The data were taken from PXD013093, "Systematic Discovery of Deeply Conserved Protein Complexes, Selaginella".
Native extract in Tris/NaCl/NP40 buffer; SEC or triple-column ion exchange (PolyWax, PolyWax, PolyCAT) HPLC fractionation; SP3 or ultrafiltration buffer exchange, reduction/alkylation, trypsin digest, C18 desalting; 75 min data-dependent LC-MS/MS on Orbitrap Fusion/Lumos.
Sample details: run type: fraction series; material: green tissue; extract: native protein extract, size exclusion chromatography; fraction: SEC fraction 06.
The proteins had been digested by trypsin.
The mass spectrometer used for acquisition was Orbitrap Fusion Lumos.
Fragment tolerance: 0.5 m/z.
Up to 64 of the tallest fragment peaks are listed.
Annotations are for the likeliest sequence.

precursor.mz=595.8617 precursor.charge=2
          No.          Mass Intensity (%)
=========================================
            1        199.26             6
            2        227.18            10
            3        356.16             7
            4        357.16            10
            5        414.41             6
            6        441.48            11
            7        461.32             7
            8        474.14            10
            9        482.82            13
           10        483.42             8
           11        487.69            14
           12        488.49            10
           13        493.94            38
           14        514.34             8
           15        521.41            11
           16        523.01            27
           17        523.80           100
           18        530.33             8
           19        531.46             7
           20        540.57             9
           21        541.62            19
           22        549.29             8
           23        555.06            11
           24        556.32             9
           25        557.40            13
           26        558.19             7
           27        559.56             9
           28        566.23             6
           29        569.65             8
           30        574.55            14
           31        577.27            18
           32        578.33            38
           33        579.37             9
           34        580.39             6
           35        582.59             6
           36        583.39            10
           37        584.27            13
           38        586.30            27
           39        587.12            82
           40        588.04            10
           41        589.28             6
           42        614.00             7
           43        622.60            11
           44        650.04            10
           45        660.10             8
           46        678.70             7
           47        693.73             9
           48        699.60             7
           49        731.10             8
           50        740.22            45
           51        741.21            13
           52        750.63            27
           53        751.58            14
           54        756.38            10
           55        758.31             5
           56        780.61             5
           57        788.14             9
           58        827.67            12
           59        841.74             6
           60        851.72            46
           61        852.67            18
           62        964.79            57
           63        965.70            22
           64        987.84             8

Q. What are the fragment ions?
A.
521.41 → y(5)+
622.60 → y(6)+ +T
693.73 → y(7)+ +A
750.63 → y(8)+ +G
851.72 → y(9)+ +T
964.79 → y(10)+ +I
441.48 → b(4)+
569.65 → b(6)+ +GA
987.84 → b(10)+
199.26 → a(2)+
699.60 → a(8)+
587.12 → precursor-H2O++
751.58 → y(8)+ isotope
852.67 → y(9)+ isotope
965.70 → y(10)+ isotope

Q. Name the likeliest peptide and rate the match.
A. ILITGATGFLGK
Confidence in the match: confident, 99%

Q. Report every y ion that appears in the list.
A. y5, y6, y7, y8, y9 and y10.

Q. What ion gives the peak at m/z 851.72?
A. Identity of m/z 851.72: y(9)+ - the last 9 residues (TGATGFLGK), charge 1+.

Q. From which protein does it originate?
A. Fatty acyl-CoA reductase (MS2A-2, D8R812), residues 89 to 100; the same sequence is also encoded elsewhere (other genes: 1).

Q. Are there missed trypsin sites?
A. No, none.